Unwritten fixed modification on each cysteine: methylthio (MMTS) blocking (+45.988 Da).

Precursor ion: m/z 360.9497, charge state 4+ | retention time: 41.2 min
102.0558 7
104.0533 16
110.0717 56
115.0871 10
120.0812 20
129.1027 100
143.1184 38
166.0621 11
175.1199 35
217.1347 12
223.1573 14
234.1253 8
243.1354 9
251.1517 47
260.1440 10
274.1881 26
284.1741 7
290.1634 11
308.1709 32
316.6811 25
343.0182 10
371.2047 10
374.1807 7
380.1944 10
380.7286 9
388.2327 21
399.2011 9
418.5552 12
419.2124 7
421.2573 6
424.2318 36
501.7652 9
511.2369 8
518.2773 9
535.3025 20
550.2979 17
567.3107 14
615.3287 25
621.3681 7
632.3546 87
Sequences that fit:
1. GLHLEMKPFNVR (near certain, 99%)
Elemental formula: C65H105N19O16S | Theoretical neutral mass: 1439.7707 Da | Backbone bonds with an ion: 10 of 11 | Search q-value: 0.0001 | Protein: NADPH-dependent 1-acyldihydroxyacetone phosphate reductase (AYR1, P40471) | Residues: 170-181 | Taxon: Saccharomyces cerevisiae | Neutral mass: 1439.770 Da
Ions assigned: 102.0558 [imm. E]; 104.0533 [imm. M]; 110.0717 [imm. H]; 120.0812 [imm. F]; 143.1184 [a2]; 175.1199 [y1]; 223.1573 [internal-LH-CO]; 243.1354 [internal-LE]; 251.1517 [internal-LH]; 260.1440 [internal-MK]; 274.1881 [y2]; 290.1634 [b3-H2O]; 308.1709 [b3]; 316.6811 [y5^2]; 371.2047 [y3-NH3]; 380.1944 [internal-HLE]; 380.7286 [y6^2]; 388.2327 [y3]; 421.2573 [b4]; 424.2318 [y10^3]; 501.7652 [y8-H2O^2]; 511.2369 [internal-HLEM]; 518.2773 [y4-NH3]; 535.3025 [y4]; 550.2979 [b5]; 567.3107 [y9^2]; 615.3287 [y5-NH3]; 632.3546 [y5]

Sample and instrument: The sample was prepared from Saccharomyces cerevisiae. Conditions of this sample: material: mitochondria; method: Orbitrap Exploris 480, DDA positive mode. The proteins had been digested by trypsin.